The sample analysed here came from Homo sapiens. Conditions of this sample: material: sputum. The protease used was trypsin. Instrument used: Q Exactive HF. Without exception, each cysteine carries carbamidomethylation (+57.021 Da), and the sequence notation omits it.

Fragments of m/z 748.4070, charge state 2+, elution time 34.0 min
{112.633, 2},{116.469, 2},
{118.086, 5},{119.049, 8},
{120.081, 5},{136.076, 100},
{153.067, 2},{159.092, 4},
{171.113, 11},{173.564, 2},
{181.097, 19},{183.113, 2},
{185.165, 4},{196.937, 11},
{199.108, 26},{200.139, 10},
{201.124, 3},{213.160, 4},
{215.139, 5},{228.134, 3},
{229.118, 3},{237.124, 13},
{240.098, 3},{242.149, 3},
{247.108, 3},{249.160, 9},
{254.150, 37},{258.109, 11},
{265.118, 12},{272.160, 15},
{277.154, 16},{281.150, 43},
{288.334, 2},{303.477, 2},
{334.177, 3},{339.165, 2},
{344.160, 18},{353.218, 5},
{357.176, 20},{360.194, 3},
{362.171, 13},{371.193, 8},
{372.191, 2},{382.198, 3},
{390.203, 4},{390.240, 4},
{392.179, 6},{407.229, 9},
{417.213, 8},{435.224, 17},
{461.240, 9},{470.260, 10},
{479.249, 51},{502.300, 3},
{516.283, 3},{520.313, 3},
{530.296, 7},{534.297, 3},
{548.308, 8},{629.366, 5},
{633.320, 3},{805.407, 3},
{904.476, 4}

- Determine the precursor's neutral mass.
  With 1.00728 as the proton mass, (m/z − 1.00728) × 2 = 1494.799 Da.

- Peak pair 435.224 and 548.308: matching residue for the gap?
  The spacing comes out at 113.084. That corresponds to leucine or isoleucine (L/I), residue mass 113.084.

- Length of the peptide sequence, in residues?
  Peptide length = 13 residues.

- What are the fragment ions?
  118.086 = y1, 281.150 = y2, 382.198 = y3, 479.249 = y4, 272.160 = b3, 435.224 = b4, 548.308 = b5, 904.476 = b8, 461.240 = y4-18, 254.150 = b3-18, 417.213 = b4-18, 530.296 = b5-18, 629.366 = b6-18, 407.229 = a4, 520.313 = a5, 171.113 = internal PT-28, 181.097 = internal PT-18, 185.165 = internal IV-28, 199.108 = internal PT, 201.124 = internal VE-28, 213.160 = internal IV, 215.139 = internal TL, 229.118 = internal VE, 237.124 = internal TY-28, 240.098 = internal EQ-18, 242.149 = internal QI, 247.108 = internal TY-18, 249.160 = internal LY-28, 258.109 = internal EQ, 265.118 = internal TY, 277.154 = internal LY, 339.165 = internal VEQ-18, 344.160 = internal PTY-18, 357.176 = internal VEQ, 362.171 = internal PTY, 371.193 = internal EQI, 390.240 = internal LYI, 470.260 = internal IVEQ, 136.076 = immonium Y

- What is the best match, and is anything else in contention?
  GTLYIVEQIPTYV
Probability correct: 0.99